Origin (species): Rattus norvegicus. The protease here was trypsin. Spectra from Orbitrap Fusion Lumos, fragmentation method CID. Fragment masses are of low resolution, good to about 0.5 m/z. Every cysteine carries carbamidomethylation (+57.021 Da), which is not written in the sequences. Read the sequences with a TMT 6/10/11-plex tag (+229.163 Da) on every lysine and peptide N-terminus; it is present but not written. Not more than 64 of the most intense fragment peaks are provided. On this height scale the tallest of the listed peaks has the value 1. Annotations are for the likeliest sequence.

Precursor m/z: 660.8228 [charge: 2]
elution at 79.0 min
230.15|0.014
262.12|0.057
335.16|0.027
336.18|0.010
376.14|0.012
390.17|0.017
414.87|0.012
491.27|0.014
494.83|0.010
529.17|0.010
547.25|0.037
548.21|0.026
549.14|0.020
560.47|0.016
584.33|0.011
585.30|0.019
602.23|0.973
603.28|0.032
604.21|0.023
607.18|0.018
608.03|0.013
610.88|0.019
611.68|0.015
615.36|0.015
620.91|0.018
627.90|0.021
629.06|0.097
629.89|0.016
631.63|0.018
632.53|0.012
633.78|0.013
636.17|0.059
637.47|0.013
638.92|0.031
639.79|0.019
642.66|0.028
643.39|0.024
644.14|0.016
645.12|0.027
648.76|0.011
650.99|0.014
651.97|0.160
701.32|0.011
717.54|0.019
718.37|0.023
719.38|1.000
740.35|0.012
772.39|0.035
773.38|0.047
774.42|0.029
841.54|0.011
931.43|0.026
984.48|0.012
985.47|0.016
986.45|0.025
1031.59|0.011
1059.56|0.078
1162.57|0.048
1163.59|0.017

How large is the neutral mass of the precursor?
It comes to 1319.631 Da, via (m/z − 1.00728) × 2.

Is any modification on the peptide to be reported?
Modifications to report: none.

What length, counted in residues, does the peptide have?
Residues: 9.

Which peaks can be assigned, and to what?
| m/z | ion |
|---|---|
| 262.12 | y2 |
| 602.23 | y5 |
| 603.28 | y5 13C |
| 651.97 | precursor-H2O^2 |
| 719.38 | b4 |
| 931.43 | y8 |
| 1059.56 | b7 |

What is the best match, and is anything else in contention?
{"CTIDPNESR": "confident"}

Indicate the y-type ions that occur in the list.
y2, y5 and y8.